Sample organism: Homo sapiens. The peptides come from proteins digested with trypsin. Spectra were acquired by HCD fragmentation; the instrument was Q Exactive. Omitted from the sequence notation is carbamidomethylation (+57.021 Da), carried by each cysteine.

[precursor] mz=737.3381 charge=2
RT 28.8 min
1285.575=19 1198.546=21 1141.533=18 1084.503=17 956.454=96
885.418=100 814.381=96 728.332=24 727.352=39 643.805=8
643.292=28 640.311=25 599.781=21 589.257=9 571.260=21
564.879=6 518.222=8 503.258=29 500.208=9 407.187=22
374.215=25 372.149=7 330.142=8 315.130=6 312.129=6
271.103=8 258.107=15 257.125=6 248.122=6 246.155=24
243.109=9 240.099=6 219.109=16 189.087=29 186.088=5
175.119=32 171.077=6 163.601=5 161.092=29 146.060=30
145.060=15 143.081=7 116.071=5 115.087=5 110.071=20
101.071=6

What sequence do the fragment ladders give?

Precursor (2+) at m/z 737.3381: neutral mass 1472.662 Da.

y ions, from the C-terminus, starting at water plus a proton (19.018):
y1 175.119: +156.101 = R
y2 246.155: +71.036 = A
y3 374.215: +128.060 = Q
y4 503.258: +129.043 = E
y5 640.311: +137.053 = H
y6 727.352: +87.041 = S
y7 814.381: +87.029 = S
y8 885.418: +71.037 = A
y9 956.454: +71.036 = A
y10 1084.503: +128.049 = Q
y11 1141.533: +57.030 = G
y12 1198.546: +57.013 = G
y13 1285.575: +87.029 = S
From the final y ion to the whole peptide (MH+): 188.09 = tentatively S + T, order unknown

Here is the b series, read from the N-terminus and starting from a proton (1.007):
b2 189.087: +188.080 = tentatively G + M, or S + T, order unknown
b? 518.222: +329.135 = an unread stretch
b? 589.257: +71.035 = A

The steps fix [188.080 Da]SGGQAASSHEQAR, where a mass stands for residues that they leave open.

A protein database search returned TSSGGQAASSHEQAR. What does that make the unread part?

TS accounts for the 188.080 gap (calc. 188.080).
Peptide mass: 1472.660 Da (calculated).

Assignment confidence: 99%
Labelled peaks: 885.418: y8 | 814.381: y7 | 956.454: y9 | 727.352: y6 | 175.119: y1 | 161.092: a2 | 503.258: y4 | 189.087: b2 | 643.292: y13 2+ | 640.311: y5 | 374.215: y3 | 246.155: y2 | 728.332: parent-H2O 2+ | 1198.546: y12 | 599.781: y12 2+ | 110.071: imm(H) | 1285.575: y13 | 1141.533: y11 | 1084.503: y10 | 258.107: b3-H2O | 145.060: internal SG | 589.257: b7 | 500.208: b6-H2O | 243.109: internal GGQ | 330.142: internal SGGQ | 518.222: b6 | 143.081: internal AA | 372.149: b5-H2O | 171.077: b2-H2O | 248.122: a3 | 315.130: b4-H2O | 257.125: internal GQA | 101.071: imm(Q) | 312.129: internal SSH | 186.088: internal GQ | 115.087: internal AA-CO